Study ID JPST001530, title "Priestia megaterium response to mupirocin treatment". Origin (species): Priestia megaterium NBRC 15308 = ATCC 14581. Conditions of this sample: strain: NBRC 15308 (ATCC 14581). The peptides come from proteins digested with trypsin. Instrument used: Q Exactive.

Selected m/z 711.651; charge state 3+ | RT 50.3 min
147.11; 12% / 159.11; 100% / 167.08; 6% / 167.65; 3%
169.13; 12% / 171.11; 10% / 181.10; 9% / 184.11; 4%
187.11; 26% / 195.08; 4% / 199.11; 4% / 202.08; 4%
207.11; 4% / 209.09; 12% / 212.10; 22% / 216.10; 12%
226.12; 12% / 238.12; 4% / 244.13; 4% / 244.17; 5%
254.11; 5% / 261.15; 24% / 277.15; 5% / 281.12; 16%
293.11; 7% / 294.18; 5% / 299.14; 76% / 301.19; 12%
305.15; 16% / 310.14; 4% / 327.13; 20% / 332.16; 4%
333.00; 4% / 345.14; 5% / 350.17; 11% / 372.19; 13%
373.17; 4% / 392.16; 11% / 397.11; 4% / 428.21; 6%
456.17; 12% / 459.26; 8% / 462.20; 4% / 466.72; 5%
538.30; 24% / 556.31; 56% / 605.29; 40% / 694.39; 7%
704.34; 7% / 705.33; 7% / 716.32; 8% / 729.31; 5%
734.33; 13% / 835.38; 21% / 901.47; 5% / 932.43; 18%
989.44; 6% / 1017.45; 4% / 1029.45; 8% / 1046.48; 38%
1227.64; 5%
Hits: {"SVYYEPNSFGGPTESQENK": "99%"}
Modifications: none
Calculated mass: 2131.9334 Da
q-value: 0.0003
Measured neutral mass: 2131.931 Da
Order not shown by the fragments: S1-V2, Y4-F9, S15-E17
Ion assignments:
ion	m/z
y1	147.11
a2	159.11
internal PT-CO	171.11
internal PT-H2O	181.10
internal PN-CO	184.11
b2	187.11
internal PT	199.11
internal NS	202.08
internal PN	212.10
internal SQ	216.10
y2-NH3	244.13
y2	261.15
internal YE	293.11
internal YY-CO	299.14
internal YY	327.13
b3-H2O	332.16
b3	350.17
y3-H2O	372.19
y3-NH3	373.17
internal YYE	456.17
y8++	466.72
y5	605.29
y6-H2O	716.32
y6	734.33
y7	835.38
y8	932.43
y9	989.44
y10-NH3	1029.45
y10	1046.48